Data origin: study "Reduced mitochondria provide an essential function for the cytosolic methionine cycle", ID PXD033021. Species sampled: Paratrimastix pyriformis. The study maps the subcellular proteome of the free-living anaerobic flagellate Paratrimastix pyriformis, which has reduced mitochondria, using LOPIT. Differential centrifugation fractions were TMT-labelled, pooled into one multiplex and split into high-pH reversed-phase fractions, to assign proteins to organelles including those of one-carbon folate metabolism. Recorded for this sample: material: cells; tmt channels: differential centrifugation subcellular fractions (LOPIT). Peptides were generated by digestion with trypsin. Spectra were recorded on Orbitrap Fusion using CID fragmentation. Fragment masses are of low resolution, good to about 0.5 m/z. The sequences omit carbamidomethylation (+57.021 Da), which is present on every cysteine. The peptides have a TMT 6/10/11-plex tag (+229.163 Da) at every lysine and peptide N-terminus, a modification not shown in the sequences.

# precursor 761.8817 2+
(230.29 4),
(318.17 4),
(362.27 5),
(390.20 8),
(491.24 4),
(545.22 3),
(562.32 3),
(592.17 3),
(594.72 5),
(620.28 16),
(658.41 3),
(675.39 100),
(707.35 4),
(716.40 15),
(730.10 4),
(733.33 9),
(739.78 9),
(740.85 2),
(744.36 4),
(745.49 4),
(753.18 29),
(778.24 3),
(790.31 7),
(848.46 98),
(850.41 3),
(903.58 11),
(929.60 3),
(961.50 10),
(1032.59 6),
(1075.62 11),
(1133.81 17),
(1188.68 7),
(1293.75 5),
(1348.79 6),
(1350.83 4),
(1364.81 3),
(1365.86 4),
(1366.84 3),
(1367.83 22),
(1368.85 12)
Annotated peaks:
  318.17 y2-NH3
  362.27 a1
  390.20 b1
  491.24 b2
  545.22 y4-NH3
  562.32 y4
  592.17 a3
  620.28 b3
  658.41 y5-NH3
  675.39 y5
  716.40 b4-NH3
  733.33 b4
  753.18 precursor-H2O^2
  790.31 y6
  848.46 b5
  903.58 y7
  961.50 b6
  1032.59 y8
  1075.62 b7
  1133.81 y9
  1188.68 b8
  1348.79 b9
Peptide: CTEIDLNLCR [very high]
Elemental formula: C59[13C]4H108N17[15N]O21S2; Error: +0.4 ppm; Matched intensity: 79%; Bond coverage: 9 of 9; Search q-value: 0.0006; Taxon: Paratrimastix pyriformis